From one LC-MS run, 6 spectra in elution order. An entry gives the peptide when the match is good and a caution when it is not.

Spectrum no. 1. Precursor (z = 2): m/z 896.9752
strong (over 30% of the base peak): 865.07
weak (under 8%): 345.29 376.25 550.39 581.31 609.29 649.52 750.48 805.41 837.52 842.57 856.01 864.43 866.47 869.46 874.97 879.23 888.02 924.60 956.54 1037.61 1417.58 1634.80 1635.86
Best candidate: [TMT6plex]-DTYM[Oxidation]LSSTVSSK[TMT6plex]
Match confidence: fairly high
Explained peaks: y3+ (550.39) | a3+ (581.31) | b3+ (609.29) | y4+ (649.52) | y5+ (750.48) | b5+ (869.46) | precursor-H2O++ (888.02) | y7+ (924.60) | b6+ (956.54)

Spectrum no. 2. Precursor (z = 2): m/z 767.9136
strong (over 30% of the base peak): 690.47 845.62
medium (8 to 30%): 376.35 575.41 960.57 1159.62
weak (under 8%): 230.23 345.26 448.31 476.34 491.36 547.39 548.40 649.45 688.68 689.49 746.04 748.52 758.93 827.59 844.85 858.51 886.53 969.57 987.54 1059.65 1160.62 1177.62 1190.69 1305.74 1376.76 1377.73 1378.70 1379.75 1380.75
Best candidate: [TMT6plex]-DMVDPVTGDK[TMT6plex]
Match confidence: high
Explained peaks: b1+ (345.26) | y1+ (376.35) | a2+ (448.31) | b2+ (476.34) | y2+ (491.36) | a3+ (547.39) | y3+ (548.40) | b3+ (575.41) | y4+ (649.45) | b4+ (690.47) | precursor-H2O++ (758.93) | y6-H2O+ (827.59) | y6+ (845.62) | b6+ (886.53) | y7+ (960.57) | b7-H2O+ (969.57) | b7+ (987.54) | y8+ (1059.65) | b9+ (1159.62) | b9+ M+1 (1160.62) | y9+ (1190.69)

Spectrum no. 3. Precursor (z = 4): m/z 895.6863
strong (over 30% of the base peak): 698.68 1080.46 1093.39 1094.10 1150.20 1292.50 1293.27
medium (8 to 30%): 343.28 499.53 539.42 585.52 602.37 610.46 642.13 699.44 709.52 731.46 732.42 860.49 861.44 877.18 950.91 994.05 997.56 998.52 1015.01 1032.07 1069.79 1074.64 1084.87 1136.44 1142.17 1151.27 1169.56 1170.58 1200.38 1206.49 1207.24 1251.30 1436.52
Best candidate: [TMT6plex]-LPVAVNEQTGNGERDEMDLLGDHEENLAER
Match confidence: fairly high
Explained peaks: b1+ (343.28) | y8++ (499.53) | b3+ (539.42) | y5+ (602.37) | b4+ (610.46) | y11++ (642.13) | y12++ (698.68) | b5+ (709.52) | y6+ (731.46) | y6+ M+1 (732.42) | y7+ (860.49) | y7+ M+1 (861.44) | y15-H2O++ or y23+++ (877.18) | y8+ (997.56) | b18++ (1093.39) | y10+ (1169.56) | y10+ M+1 (1170.58) | y21++ (1200.38) | b20++ (1206.49) | b22++ (1292.50) | y25++ (1436.52)

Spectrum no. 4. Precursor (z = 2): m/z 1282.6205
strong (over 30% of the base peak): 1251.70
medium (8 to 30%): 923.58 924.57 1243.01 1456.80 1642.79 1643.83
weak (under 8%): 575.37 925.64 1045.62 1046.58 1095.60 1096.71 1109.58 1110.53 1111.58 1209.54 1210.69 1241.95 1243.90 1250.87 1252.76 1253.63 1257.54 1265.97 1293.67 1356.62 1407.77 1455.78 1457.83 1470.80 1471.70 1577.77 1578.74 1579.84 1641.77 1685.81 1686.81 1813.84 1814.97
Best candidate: [TMT6plex]-DFM[Oxidation]IQGGDFVNGDGTGVASIYR
Match confidence: low
Explained peaks: y9+ (923.58) | y11+ (1095.60) | b8+ (1109.58) | y21++ (1110.53) | y12+ (1209.54) | y12+ M+1 (1210.69) | y14+ (1455.78) | b13+ (1641.77)

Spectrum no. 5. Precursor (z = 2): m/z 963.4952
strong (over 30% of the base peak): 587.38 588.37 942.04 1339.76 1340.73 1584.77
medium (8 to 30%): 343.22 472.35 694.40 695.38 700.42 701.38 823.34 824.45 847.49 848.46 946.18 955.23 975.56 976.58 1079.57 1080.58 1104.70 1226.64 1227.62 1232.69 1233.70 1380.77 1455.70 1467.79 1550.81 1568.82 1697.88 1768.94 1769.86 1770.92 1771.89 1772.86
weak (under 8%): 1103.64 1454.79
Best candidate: [TMT6plex]-LEDIFQQEFSTPSR
Match confidence: high
Explained peaks: b1+ (343.22) | b2+ (472.35) | b3+ (587.38) | b3+ M+1 (588.37) | y6+ (694.40) | b4+ (700.42) | b4+ M+1 (701.38) | y7+ (823.34) | b5+ (847.49) | b6+ (975.56) | y9+ (1079.57) | b7+ (1103.64) | y10+ (1226.64) | b8+ (1232.69) | y11+ (1339.76) | y12+ (1454.79) | b11-NH3+ (1550.81)

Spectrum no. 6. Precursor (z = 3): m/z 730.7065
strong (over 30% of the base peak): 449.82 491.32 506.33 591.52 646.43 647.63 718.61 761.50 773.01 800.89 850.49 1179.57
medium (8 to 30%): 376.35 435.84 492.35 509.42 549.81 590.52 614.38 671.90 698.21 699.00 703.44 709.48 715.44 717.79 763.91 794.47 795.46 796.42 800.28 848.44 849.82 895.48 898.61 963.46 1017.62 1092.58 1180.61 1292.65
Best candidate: [TMT6plex]-LAEAFHISEDSDPFNIR
Match confidence: high
Explained peaks: b6++ (449.82) | b7++ (506.33) | b8++ (549.81) | y10++ (590.52) | b4+ or b9++ (614.38) | y5+ (646.43) | b10++ (671.90) | b11++ or y12++ (715.44) | b5+ or y6+ (761.50) | b12-H2O++ (763.91) | b12++ (773.01) | y7+ (848.44) | b6+ (898.61) | y8+ (963.46) | y9+ (1092.58) | y10+ (1179.57) | y10+ M+1 (1180.61) | y11+ (1292.65)

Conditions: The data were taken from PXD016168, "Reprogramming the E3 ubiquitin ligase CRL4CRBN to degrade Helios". In terms of species, the sample is from Homo sapiens. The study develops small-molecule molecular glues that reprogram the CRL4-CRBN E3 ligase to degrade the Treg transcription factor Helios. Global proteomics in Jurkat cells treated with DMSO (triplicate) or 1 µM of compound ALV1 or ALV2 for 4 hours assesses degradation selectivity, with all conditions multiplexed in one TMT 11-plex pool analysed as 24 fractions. Protein cleavage by trypsin. Mass spectrometer Orbitrap Fusion Lumos, fragmentation CID. Fragment masses are of low resolution, good to about 0.5 m/z.